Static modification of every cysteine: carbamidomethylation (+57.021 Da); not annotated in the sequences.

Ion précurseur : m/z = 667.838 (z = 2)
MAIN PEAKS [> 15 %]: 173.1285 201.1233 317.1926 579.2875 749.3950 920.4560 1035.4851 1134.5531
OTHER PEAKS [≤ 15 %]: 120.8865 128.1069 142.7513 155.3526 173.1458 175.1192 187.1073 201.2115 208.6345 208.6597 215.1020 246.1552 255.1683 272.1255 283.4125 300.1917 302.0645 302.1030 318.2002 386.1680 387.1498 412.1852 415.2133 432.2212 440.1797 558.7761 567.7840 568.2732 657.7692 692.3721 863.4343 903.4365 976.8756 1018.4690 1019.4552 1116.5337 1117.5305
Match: SIVN[+0.9840]GNGIFDAAR, probability 0.99
Theoretical neutral mass: 1333.6626 Da; Intensity explained: 89%; Backbone bonds with an ion: 11 of 12; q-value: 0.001
Matched peaks:
  173.1285 a_2
  175.1192 y_1
  187.1073 internal VN[+0.9840]-28
  201.1233 b_2
  215.1020 internal VN[+0.9840]
  246.1552 y_2
  272.1255 internal VN[+0.9840]G
  300.1917 b_3
  317.1926 y_3
  386.1680 internal VN[+0.9840]GN
  415.2133 b_4
  432.2212 y_4
  558.7761 y_11-18^2+
  567.7840 y_11^2+
  568.2732 b_6-18
  579.2875 y_5
  692.3721 y_6
  749.3950 y_7
  863.4343 y_8
  903.4365 y_9-17
  920.4560 y_9
  1035.4851 y_10
  1116.5337 y_11-18
  1117.5305 y_11-17
  1134.5531 y_11

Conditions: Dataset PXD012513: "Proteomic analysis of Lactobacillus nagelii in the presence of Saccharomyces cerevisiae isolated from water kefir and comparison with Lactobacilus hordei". Sample conditions: organism: Liquorilactobacillus hordei; strain: TMW 1.1822; material: whole culture cells; treatment: none (single culture); time: 10 hour; medium: water kefir medium. The peptides come from proteins digested with trypsin. These are HCD spectra acquired on Q Exactive HF.